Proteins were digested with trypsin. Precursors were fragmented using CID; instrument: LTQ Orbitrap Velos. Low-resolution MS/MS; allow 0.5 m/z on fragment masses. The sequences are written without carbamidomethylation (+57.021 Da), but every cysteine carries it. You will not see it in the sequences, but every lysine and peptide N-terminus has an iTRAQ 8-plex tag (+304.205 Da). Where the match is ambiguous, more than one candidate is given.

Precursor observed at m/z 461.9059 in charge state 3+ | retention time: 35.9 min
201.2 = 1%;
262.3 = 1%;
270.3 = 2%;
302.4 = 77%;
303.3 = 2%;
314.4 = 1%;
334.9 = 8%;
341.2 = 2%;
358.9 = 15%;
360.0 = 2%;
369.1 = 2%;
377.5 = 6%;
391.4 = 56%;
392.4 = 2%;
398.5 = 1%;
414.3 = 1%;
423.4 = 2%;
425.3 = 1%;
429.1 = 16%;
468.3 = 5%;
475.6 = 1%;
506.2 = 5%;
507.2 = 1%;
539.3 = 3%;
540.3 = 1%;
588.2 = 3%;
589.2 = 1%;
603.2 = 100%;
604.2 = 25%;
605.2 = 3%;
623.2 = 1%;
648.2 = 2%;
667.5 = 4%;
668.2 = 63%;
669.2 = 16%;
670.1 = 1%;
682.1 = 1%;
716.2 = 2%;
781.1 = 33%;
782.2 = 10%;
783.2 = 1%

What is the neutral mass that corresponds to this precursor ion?
1382.696 Da [(m/z − 1.00728) × 3].

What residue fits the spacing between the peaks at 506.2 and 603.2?
gap=97.0; residue=proline (P); residue mass=97.1

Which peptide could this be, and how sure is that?
YAEIPDESR
Match probability: 99%

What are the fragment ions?
506.2 y4, 603.2 y5, 302.4 y5 2+, 358.9 y6 2+, 468.3 b1, 539.3 b2, 668.2 b3, 334.9 b3 2+, 391.4 b4 2+, 507.2 y4 isotope, 540.3 b2 isotope, 604.2 y5 isotope, 669.2 b3 isotope

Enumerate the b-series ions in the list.
b1, b2, b3 and b4.